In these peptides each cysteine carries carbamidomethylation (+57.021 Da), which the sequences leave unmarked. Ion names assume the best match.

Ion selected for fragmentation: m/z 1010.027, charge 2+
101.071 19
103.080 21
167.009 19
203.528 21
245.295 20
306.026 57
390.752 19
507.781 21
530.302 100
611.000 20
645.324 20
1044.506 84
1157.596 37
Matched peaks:
immonium Q: 101.071
y5+: 530.302
y6+: 645.324
y9+: 1044.506
y10+: 1157.596
Proposed sequence: SVQSQGFKLNVWDIGGQR
Conf.: weak
Observed mass: 2018.039 Da

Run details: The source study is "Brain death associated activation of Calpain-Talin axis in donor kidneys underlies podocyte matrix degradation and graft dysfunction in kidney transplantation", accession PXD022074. Taxon: Homo sapiens. Sample conditions: run type: fraction series; material: kidney cortex biopsy, pooled; fraction: gel slice 20. Peptides were generated by digestion with trypsin. For these measurements the instrument was Q Exactive HF.